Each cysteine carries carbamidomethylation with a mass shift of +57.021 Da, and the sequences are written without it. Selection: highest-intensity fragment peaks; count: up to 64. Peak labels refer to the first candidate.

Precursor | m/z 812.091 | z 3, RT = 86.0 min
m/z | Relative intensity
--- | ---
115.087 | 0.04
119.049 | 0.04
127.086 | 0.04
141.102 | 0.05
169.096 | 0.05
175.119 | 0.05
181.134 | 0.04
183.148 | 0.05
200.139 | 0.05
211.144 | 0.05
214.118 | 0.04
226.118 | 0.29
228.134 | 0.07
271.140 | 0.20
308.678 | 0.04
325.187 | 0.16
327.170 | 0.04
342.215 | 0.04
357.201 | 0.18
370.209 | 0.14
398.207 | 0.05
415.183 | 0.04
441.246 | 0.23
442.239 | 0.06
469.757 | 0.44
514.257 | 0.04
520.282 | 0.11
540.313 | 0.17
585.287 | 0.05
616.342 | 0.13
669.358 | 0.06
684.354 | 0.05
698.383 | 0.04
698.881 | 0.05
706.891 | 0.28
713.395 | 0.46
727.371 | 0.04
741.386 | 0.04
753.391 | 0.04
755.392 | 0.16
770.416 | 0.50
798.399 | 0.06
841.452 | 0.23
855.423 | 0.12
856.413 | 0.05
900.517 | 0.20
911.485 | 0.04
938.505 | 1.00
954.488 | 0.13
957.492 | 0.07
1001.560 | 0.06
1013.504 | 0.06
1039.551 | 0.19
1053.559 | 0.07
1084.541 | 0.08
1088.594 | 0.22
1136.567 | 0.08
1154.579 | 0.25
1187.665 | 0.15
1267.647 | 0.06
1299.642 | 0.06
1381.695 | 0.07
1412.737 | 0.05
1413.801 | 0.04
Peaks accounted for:
  115.087 a2
  141.102 int. PA-CO
  169.096 int. PA
  175.119 y1
  200.139 int. QV-CO
  214.118 int. VN
  226.118 int. PAG
  228.134 int. QV
  271.140 b3
  308.678 y6 2+
  342.215 a4
  357.201 y7 2+
  370.209 b4
  415.183 int. VEEG
  441.246 b5
  469.757 y10 2+
  520.282 y11 2+
  540.313 b6
  616.342 y6
  669.358 b7
  713.395 y7
  753.391 y8-NH3
  770.416 y8
  798.399 b8
  841.452 y9
  855.423 b9
  938.505 y10
  954.488 b10
  1039.551 y11
  1053.559 b11
  1136.567 y12-H2O
  1154.579 y12
  1381.695 y14
Suggested sequence: AAQVAVEEGVVNLDTPAGPPGSTVR
Assignment confidence: 0.99
Modifications: none
Formula: C104H172N30O37
Calculated monoisotopic mass: 2433.2500 Da
Measured neutral mass: 2433.251 Da
Stretches of unproven order: A1-Q3, N12-L13, P20-V24

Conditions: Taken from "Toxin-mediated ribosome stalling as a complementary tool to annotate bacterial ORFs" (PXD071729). The origin of the sample is Mycobacterium tuberculosis H37Rv. Digest: trypsin. Acquisition was done on Orbitrap Eclipse.